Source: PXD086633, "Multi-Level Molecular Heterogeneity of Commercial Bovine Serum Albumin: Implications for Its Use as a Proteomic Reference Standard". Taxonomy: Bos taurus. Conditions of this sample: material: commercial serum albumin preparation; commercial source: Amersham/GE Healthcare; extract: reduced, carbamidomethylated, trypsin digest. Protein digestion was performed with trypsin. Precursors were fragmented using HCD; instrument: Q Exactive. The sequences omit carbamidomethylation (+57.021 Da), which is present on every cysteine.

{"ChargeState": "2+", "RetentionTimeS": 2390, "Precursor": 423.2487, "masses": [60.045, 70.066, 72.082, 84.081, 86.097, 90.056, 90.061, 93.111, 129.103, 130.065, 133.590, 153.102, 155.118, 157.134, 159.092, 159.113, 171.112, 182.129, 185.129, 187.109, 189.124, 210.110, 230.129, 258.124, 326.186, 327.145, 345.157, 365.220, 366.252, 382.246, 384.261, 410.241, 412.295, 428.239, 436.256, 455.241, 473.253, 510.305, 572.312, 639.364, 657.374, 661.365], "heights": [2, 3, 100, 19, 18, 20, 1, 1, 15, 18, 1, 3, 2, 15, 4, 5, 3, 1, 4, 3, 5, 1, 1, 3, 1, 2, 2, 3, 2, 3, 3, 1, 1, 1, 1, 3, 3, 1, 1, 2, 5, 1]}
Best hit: ALKAWSVA
Assignment confidence: 95%
Not ruled out: none close
Modified residues: none
Explained intensity: 78%
Bonds covered: 4 of 7
From protein: Albumin (ALB, P02769)
Protein positions: 233-240
Specificity: one end was not made by the enzyme
Stretches of unproven order: A1-L2, K3-A4, W5-S6
Assigned peaks: immonium S 60.045; immonium V 72.082; immonium K-NH3 84.081; immonium L/I 86.097; y1 90.056; a2 157.134; immonium W 159.092; int. SV-CO 159.113; y2-H2O 171.112; b2 185.129; int. SV 187.109; y2 189.124; int. AW-CO 230.129; int. AW 258.124; int. AWS-H2O 327.145; int. AWS 345.157; b4-H2O 366.252; b4 384.261; int. KAWS 473.253; b6-H2O 639.364; b6 657.374; y6 661.365